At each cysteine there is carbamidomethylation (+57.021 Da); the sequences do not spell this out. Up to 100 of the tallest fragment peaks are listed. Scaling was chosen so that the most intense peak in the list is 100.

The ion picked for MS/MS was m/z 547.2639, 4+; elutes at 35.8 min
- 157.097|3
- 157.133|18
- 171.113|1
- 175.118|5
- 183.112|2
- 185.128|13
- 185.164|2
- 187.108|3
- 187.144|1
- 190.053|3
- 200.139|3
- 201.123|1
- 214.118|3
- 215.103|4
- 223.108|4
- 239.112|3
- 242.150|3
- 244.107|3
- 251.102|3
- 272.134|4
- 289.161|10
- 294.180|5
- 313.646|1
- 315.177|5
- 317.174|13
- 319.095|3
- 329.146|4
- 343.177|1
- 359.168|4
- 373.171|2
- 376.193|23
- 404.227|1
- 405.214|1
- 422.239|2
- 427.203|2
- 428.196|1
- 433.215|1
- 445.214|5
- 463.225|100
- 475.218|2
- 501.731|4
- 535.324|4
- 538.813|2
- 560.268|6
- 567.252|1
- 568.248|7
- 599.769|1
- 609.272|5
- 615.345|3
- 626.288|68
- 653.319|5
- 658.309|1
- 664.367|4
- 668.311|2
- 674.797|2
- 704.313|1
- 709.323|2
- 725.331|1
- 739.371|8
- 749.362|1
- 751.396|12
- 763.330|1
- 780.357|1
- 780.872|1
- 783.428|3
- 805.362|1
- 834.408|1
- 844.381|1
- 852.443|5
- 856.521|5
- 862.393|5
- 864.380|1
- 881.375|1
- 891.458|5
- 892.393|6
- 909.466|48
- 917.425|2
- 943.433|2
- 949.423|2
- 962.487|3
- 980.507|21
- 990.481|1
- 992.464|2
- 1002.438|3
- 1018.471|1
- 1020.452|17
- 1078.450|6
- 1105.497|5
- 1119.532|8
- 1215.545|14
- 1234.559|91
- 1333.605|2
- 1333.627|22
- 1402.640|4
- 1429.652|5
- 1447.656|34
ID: VGWSTHGHSAVDVNIYSSGGR (0.99)
Elemental formula: C94H140N30O31
Matched intensity: 64%
Observed mass: 2185.026 Da
Residues the ladder does not order: V1-G2, S4-H6
Ions assigned:
m/z 157.097: b_2
m/z 171.113: internal-AV
m/z 175.118: y_1
m/z 187.108: internal-VD-CO
m/z 214.118: internal-VN
m/z 215.103: internal-VD
m/z 223.108: y_5-H2O^2
m/z 239.112: internal-TH
m/z 244.107: internal-GW
m/z 251.102: internal-YS
m/z 272.134: y_3-NH3
m/z 289.161: y_3
m/z 313.646: y_6^2
m/z 315.177: a_3
m/z 329.146: internal-DVN
m/z 343.177: b_3
m/z 359.168: y_4-NH3
m/z 373.171: internal-SAVD
m/z 376.193: y_4
m/z 445.214: b_13^3
m/z 463.225: y_5
m/z 475.218: b_9^2
m/z 501.731: b_10-H2O^2
m/z 560.268: b_11^2
m/z 626.288: y_6
m/z 658.309: b_13-H2O^2
m/z 668.311: b_6
m/z 725.331: b_7
m/z 739.371: y_7
m/z 780.872: b_15^2
m/z 844.381: b_8-H2O
m/z 862.393: b_8
m/z 949.423: b_9
m/z 992.464: a_10
m/z 1002.438: b_10-H2O
m/z 1020.452: b_10
m/z 1119.532: b_11
m/z 1234.559: b_12
m/z 1333.627: b_13
m/z 1429.652: b_14-H2O
m/z 1447.656: b_14
Another precursor seems to contribute: LAGTSELQFK (2+, m/z 547.30): b_2 185.128, b_3 242.150, y_2 294.180, y_3 422.239, y_4 535.324, y_5 664.367, y_6 751.396, y_7 852.443, y_8 909.466, y_9 980.507

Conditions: Derived from Sordaria macrospora. Sample conditions: strain: R19027 (wild type); genotype: wild type; genome: PRJNA391581; material: mycelium; time: 7 days; medium: BMM liquid medium; method: trypsin digestion, pH 8. Proteolysis was carried out with trypsin.